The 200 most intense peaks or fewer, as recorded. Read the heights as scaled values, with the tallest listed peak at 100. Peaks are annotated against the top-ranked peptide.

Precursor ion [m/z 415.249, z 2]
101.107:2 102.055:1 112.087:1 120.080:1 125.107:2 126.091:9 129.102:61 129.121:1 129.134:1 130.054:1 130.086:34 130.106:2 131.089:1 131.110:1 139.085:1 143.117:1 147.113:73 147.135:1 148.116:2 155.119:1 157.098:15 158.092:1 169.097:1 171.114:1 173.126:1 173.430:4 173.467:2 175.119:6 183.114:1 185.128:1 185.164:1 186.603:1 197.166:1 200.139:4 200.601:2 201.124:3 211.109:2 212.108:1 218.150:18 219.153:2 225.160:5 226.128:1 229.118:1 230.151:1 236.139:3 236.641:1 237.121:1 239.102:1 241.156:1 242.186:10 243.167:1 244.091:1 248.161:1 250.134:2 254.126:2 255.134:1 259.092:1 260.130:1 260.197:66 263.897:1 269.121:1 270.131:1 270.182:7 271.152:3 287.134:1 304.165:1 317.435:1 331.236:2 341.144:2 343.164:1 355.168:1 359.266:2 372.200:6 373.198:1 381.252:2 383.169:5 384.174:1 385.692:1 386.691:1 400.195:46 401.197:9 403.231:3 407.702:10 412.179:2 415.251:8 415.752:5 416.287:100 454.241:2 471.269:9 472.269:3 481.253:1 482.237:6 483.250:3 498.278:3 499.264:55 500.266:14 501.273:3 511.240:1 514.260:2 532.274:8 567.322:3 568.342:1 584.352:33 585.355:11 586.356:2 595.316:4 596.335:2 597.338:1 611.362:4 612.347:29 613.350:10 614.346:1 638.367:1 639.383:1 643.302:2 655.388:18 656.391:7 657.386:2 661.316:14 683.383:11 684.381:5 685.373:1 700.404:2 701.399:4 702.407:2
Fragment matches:
K immonium: 101.107
E immonium: 102.055
R-NH3 immonium: 112.087
y1-H2O: 129.102
y1-NH3: 130.086
y1-NH3 isotope: 131.089
y1: 147.113
y1 isotope: 148.116
int(IA): 185.128
y2-H2O: 200.139
y2-NH3: 201.124
int(EV-H2O): 211.109
y2: 218.150
y2 isotope: 219.153
int(EV): 229.118
int(NE): 244.091
b4++: 250.134
b2-NH3: 254.126
b2: 271.152
y3: 331.236
int(NEV): 343.164
a3: 372.200
b3-NH3: 383.169
b3-NH3 isotope: 384.174
b3: 400.195
b3 isotope: 401.197
parent++: 415.251
parent++ isotope: 415.752
a4: 471.269
a4 isotope: 472.269
b4-H2O: 481.253
b4-NH3: 482.237
b4: 499.264
b4 isotope: 500.266
b4 2nd isotope: 501.273
a5: 584.352
a5 isotope: 585.355
a5 2nd isotope: 586.356
b5-NH3: 595.316
b5: 612.347
b5 isotope: 613.350
a6: 655.388
a6 isotope: 656.391
b6: 683.383
b6 isotope: 684.381
Leading candidate: RNEVIAK [0.98]
PTMs: none
Elemental formula: C35H64N12O11
Explained intensity: 60%
Backbone bonds with an ion: 5 of 6
From protein: DegT/DnrJ/EryC1/StrS aminotransferase family protein (HMPREF0397_1958, D5RFH3)
Position in protein: 337-343
Observed mass: 828.483 Da
Residues the ladder does not order: R1-N2

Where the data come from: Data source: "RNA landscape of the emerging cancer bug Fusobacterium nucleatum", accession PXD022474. Sample species: Fusobacterium nucleatum subsp. nucleatum ATCC 23726. The proteins had been digested by trypsin. The spectra come from Orbitrap Fusion, and fragmentation was by HCD.